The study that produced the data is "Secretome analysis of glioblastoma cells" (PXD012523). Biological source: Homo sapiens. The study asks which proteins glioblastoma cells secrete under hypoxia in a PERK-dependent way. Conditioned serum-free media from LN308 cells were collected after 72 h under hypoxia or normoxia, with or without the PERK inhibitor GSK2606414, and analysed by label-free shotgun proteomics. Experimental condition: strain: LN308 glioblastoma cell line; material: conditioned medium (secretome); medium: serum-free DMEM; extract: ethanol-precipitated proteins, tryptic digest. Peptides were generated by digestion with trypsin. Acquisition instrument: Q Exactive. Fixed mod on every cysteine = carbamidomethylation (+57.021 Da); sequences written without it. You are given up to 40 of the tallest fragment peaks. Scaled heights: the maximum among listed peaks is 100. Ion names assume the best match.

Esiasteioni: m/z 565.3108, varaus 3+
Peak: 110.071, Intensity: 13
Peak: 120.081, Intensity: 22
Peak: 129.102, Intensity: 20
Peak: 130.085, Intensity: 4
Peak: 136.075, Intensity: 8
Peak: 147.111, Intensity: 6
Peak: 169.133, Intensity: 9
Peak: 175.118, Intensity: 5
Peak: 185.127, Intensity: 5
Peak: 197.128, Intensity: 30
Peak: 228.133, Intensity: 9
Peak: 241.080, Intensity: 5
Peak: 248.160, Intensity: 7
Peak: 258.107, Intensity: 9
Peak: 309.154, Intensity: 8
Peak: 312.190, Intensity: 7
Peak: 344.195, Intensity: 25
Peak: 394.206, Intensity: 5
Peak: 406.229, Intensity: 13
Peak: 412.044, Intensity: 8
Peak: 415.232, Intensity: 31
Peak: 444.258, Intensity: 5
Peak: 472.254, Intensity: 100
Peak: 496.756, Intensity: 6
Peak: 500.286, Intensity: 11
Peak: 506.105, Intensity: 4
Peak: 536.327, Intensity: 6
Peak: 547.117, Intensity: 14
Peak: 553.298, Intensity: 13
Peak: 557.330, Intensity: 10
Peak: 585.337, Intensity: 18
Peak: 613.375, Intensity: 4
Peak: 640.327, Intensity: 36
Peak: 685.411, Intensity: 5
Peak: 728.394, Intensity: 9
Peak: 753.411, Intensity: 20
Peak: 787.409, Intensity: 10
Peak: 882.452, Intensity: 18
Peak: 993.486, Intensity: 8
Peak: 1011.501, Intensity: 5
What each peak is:
- 147.11: y1 +K
- 248.16: y2 +T
- 406.23: y4 +GT
- 553.30: y5 +F
- 640.33: y6 +S
- 753.41: y7 +I
- 882.45: y8 +E
- 197.13: b2 +[Delta:H(2)C(2)]-LG
- 344.20: b3 +F
- 415.23: b4 +A
- 472.25: b5 +G
- 585.34: b6 +L
- 129.10: y1-H2O
- 130.09: y1-NH3
- 993.49: y9-NH3
- 496.76: y9-H2O(2+)
- 169.13: a2
- 444.26: a5
- 228.13: VQ internal
- 258.11: QE internal
- 120.08: imm(F)
Peptide call: [Delta:H(2)C(2)]-LGFAGLVQEISFGTTK
Certainty: 0.90
Mods: an acetaldehyde adduct on the N-terminus; Theoretical neutral mass: 1692.9087 Da; Intensity explained: 74%; Backbone bonds with an ion: 12 of 15; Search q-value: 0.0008; Species: Homo sapiens